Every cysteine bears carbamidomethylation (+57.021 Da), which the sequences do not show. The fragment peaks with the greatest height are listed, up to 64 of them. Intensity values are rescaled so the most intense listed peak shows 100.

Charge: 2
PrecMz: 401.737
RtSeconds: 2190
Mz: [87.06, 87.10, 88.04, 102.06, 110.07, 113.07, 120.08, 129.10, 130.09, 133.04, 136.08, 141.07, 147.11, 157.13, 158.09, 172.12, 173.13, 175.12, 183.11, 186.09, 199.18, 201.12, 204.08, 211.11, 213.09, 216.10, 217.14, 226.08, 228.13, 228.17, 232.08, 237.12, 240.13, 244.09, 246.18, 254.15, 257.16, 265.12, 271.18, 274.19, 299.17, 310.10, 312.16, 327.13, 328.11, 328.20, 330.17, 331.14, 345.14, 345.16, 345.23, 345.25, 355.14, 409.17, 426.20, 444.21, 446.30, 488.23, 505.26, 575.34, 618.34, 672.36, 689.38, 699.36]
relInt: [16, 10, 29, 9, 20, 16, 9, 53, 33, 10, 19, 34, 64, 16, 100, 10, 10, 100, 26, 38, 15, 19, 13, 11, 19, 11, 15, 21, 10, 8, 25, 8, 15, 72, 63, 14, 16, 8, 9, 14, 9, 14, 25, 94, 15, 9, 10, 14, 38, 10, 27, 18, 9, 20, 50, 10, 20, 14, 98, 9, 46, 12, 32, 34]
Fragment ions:
ion	m/z
y1 +K	147.11
y2 +V	246.18
y3 +V	345.25
y4 +T	446.30
y5 +E	575.34
y6 +N	689.38
b2 +IN	228.13
y1-H2O	129.10
y1-NH3	130.09
y2-H2O	228.17
y6-NH3	672.36
b2-NH3	211.11
immonium N	87.06
immonium E	102.06
Assignment: INETVVK [confident, 99%]
Elemental formula: C35H63N9O12
Cleavages seen: 6 of 6
Source protein: RNA methyltransferase, TrmH family, group 3 (trmH, D5REJ5)
Location: 127-133
Protein's organism: Fusobacterium nucleatum
Neutral mass: 801.459 Da
Order not shown by the fragments: none
Looks chimeric with: NAICAVR, 2+, precursor 402.21. Ions: y1 175.12, b2 186.09, y2 274.19, b3 299.17, y3 345.23, y4 505.26, y5 618.34

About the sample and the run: The biological source of the sample is Fusobacterium nucleatum subsp. nucleatum ATCC 23726. Conditions of this sample: strain: ATCC 23726; material: cells; genome: NZ_CP028109.1. The protease used was trypsin. Acquired on Orbitrap Fusion with HCD.